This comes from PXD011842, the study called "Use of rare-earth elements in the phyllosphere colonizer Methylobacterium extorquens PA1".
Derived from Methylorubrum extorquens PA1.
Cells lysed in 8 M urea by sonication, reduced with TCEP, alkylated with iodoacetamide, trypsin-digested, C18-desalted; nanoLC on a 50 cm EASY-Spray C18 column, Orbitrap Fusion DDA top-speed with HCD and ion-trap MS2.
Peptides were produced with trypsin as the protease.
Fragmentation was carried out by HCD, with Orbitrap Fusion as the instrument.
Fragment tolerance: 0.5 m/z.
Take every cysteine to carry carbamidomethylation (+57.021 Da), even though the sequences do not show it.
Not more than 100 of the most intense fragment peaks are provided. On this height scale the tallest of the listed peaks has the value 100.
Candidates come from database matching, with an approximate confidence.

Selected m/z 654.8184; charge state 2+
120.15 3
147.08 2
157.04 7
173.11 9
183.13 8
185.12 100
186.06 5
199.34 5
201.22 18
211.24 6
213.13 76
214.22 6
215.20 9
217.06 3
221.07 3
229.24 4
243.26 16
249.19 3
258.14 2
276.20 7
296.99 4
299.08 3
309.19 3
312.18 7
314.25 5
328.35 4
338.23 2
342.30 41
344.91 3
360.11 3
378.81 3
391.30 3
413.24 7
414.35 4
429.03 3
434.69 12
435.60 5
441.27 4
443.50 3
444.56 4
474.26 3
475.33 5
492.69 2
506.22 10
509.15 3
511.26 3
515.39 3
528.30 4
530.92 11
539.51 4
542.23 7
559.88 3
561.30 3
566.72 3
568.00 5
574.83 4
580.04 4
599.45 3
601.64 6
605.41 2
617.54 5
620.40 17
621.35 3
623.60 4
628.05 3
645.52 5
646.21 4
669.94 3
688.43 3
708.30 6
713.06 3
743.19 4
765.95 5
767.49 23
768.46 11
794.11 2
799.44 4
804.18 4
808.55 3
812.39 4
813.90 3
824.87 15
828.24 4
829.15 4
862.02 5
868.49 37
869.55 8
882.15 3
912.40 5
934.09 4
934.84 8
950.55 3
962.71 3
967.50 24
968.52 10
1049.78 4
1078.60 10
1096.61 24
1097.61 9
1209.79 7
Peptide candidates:
- VLEVTFNDDEK (prob. 0.99)
Mass error: -1.7 ppm
Bonds covered: 10 of 10
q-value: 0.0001
Protein: Malate dehydrogenase (mdh, A9W386)
Location: 285-295
Protein's organism: Methylorubrum extorquens
Annotation: a2 = 185.12, b2 = 213.13, b3 = 342.30, y7 = 868.49, y9 = 1096.61, y8 = 967.50, y6 = 767.49, y5 = 620.40, y7++ = 434.69, y6 M+1 = 768.46, y8 M+1 = 968.52, y9-H2O = 1078.60, y4 = 506.22, y9 M+1 = 1097.61, y7 M+1 = 869.55, y10 = 1209.79, y2 = 276.20, a3 = 314.25, b4 = 441.27, y3 = 391.30, y5 M+1 = 621.35, imm(F) = 120.15, y1 = 147.08